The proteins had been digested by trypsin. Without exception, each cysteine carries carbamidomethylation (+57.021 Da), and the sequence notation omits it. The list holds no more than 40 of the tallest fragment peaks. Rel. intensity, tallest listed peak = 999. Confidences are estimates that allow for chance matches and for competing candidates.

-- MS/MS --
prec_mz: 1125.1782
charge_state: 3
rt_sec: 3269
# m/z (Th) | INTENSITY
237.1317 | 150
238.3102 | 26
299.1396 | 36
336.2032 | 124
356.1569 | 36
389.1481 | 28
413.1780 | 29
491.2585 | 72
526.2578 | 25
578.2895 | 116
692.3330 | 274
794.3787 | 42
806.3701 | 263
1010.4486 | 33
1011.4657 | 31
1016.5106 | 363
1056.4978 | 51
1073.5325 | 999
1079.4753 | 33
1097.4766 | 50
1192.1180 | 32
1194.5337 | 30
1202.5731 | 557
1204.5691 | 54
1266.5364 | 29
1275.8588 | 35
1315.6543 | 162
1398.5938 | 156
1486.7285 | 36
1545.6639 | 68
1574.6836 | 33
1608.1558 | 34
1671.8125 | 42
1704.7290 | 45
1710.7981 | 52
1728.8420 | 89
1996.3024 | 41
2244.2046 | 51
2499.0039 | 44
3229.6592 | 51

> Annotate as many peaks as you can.
237.1317 -> b2, 336.2032 -> b3, 356.1569 -> int PSGN, 389.1481 -> int SWD, 491.2585 -> y4, 526.2578 -> int PLNNS, 578.2895 -> y5, 692.3330 -> y6, 794.3787 -> b7, 806.3701 -> y7, 1010.4486 -> b9, 1016.5106 -> y9, 1056.4978 -> y10-NH3, 1073.5325 -> y10, 1079.4753 -> b10-H2O, 1097.4766 -> b10, 1202.5731 -> y11, 1266.5364 -> b11-NH3, 1315.6543 -> y12, 1398.5938 -> b12, 1486.7285 -> y14, 1545.6639 -> b13, 1710.7981 -> y17-NH3

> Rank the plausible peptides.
{"VHVTQNDSESWDFTGPSGNLEGPLNNSSTQR": "confident, 99%"}

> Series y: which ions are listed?
y4, y5, y6, y7, y9, y10, y11, y12 and y14.

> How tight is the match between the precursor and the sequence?
The expected m/z is 1125.1820, making the error -3.4 ppm.

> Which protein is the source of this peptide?
Heterogeneous nuclear ribonucleoprotein l (Hnrnp l), putative (A0A3Q0KBW8), residues 228 to 258.

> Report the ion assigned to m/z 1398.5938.
The peak at m/z 1398.5938 is assigned to b12, which represents the first 12 residues (VHVTQNDSESWD), charge 1+.